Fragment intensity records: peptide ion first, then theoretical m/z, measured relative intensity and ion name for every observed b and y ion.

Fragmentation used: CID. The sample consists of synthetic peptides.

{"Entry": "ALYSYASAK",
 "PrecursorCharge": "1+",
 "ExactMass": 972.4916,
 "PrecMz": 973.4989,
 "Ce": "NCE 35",
 "peakList": [[305.182,0.28,"y3"],[348.192,0.09,"b3"],[376.219,0.54,"y4"],[435.224,0.14,"b4"],[539.282,0.54,"y5"],[598.287,0.19,"b5"],[626.314,1.00,"y6"],[669.324,0.33,"b6"],[756.356,0.22,"b7"],[789.378,0.93,"y7"],[827.393,0.41,"b8"],[902.462,0.08,"y8"]]}

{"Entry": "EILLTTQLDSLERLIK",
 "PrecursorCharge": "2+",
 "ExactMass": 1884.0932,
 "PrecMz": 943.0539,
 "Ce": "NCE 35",
 "peakList": [[356.218,0.09,"b3"],[373.281,0.03,"y3"],[469.302,0.07,"b4"],[529.382,0.11,"y4"],[570.350,0.08,"b5"],[607.859,0.01,"y10++"],[658.425,0.11,"y5"],[671.397,0.02,"b6"],[708.906,0.12,"y12++"],[756.917,0.34,"b13++"],[765.448,0.21,"y13++"],[771.509,0.07,"y6"],[799.456,0.12,"b7"],[813.459,0.12,"b14++"],[821.991,0.28,"y14++"],[858.541,1.00,"y7"],[870.001,0.10,"b15++"],[878.533,0.18,"y15++"],[912.540,0.21,"b8"],[973.568,0.29,"y8"],[1027.567,0.20,"b9"],[1086.652,0.35,"y9"],[1114.599,0.05,"b10"],[1214.710,0.22,"y10"],[1227.683,0.05,"b11"],[1315.758,0.36,"y11"],[1356.726,0.05,"b12"],[1416.806,0.39,"y12"],[1512.827,0.10,"b13"],[1529.890,0.12,"y13"],[1625.911,0.19,"b14"],[1642.974,0.04,"y14"],[1738.995,0.28,"b15"]]}

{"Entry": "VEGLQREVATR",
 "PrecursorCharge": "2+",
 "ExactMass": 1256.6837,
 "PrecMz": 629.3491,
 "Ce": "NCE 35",
 "peakList": [[229.118,0.02,"b2"],[276.167,0.01,"y2"],[286.140,0.03,"b3"],[347.204,0.02,"y3"],[446.272,0.12,"y4"],[515.294,1.00,"y9++"],[542.293,0.02,"b10++"],[575.315,0.08,"y5"],[579.815,0.02,"y10++"],[683.383,0.04,"b6"],[812.426,0.11,"b7"],[911.495,0.05,"b8"],[982.532,0.07,"b9"],[1083.579,0.07,"b10"]]}

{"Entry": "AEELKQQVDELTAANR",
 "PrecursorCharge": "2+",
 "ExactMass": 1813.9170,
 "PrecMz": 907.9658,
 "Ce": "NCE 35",
 "peakList": [[289.162,0.05,"y2"],[330.130,0.17,"b3"],[360.199,0.10,"y3"],[431.236,0.24,"y4"],[443.214,0.23,"b4"],[463.751,0.01,"b8++"],[532.284,0.30,"y5"],[571.309,0.08,"b5"],[622.815,0.02,"y11++"],[645.368,0.28,"y6"],[686.863,0.43,"y12++"],[692.851,0.01,"b12++"],[699.367,0.33,"b6"],[728.370,0.02,"b13++"],[743.405,0.61,"y13++"],[774.410,0.72,"y7"],[807.926,0.47,"y14++"],[820.910,0.02,"b15++"],[827.426,0.16,"b7"],[872.447,0.13,"y15++"],[889.437,0.96,"y8"],[926.494,0.14,"b8"],[988.506,0.56,"y9"],[1041.521,0.42,"b9"],[1116.564,0.80,"y10"],[1170.564,0.14,"b10"],[1244.623,1.00,"y11"],[1283.648,0.17,"b11"],[1372.718,0.19,"y12"],[1384.695,0.10,"b12"],[1455.733,0.09,"b13"],[1485.802,0.02,"y13"],[1526.770,0.06,"b14"],[1640.813,0.05,"b15"]]}

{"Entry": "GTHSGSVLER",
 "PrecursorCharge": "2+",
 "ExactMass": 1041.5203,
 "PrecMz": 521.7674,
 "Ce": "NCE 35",
 "peakList": [[175.119,0.04,"y1"],[296.135,0.11,"b3"],[304.162,0.04,"y2"],[383.167,0.14,"b4"],[417.246,0.06,"y3"],[440.189,0.02,"b5"],[442.733,1.00,"y8++"],[493.257,0.05,"y9++"],[516.314,0.04,"y4"],[603.346,0.08,"y5"],[626.289,0.04,"b7"],[660.367,0.47,"y6"],[739.373,0.02,"b8"],[747.400,0.72,"y7"],[868.416,0.05,"b9"],[884.458,0.04,"y8"]]}